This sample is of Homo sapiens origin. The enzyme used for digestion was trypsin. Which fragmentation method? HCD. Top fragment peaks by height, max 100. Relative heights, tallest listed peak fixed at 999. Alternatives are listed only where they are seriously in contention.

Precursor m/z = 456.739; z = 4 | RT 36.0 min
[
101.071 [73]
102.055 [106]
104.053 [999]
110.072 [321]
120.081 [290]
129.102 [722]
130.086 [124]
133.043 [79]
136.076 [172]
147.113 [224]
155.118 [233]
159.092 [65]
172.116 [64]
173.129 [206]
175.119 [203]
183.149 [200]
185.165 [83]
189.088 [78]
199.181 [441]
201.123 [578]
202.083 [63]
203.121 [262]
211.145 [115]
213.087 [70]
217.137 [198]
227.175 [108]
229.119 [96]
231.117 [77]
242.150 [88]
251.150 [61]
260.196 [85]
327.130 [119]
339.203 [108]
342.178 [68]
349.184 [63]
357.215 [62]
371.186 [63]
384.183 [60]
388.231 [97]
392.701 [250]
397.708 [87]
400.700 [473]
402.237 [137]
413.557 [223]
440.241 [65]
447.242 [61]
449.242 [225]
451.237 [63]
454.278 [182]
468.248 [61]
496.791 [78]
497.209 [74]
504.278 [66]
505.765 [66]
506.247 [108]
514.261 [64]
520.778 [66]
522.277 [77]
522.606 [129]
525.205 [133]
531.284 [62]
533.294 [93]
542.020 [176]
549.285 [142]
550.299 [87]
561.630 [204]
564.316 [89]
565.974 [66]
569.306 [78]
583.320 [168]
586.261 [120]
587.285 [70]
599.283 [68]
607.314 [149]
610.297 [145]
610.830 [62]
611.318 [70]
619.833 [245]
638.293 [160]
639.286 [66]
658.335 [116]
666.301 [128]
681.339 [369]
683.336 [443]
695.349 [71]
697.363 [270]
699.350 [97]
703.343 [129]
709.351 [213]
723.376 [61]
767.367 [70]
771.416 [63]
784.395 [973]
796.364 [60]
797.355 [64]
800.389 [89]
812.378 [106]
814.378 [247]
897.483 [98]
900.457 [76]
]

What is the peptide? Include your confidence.
1) DLKPDNMLISNEGHIK (confident, 99%)

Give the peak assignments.
  104.05 M immonium
  784.40 y_7
  129.10 y_1-H2O
  201.12 a_2
  683.34 b_6
  110.07 H immonium
  697.36 y_6
  392.70 y_7++
  814.38 b_7
  449.24 y_8++
  147.11 y_1
  454.28 y_4
  583.32 y_5
  130.09 y_1-NH3
  327.13 PDN internal
  339.20 b_3-H2O
  102.06 E immonium
  897.48 y_8
  229.12 b_2
  260.20 y_2
  767.37 y_7-NH3
  520.78 b_9++
  440.24 y_8-H2O++
  797.36 b_7-NH3
  349.18 y_6++
  357.22 b_3
  796.36 b_7-H2O

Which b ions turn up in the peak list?
b2, b3, b6, b7 and b9.

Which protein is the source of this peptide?
Serine/threonine-protein kinase greatwall (MASTL, Q96GX5), residues 156 to 171.

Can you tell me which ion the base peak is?
That peak, m/z 104.053, is M immonium: the immonium ion of methionine.

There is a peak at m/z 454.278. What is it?
The annotation at m/z 454.278 is y_4, which stands for the last 4 residues (GHIK), charge 1+.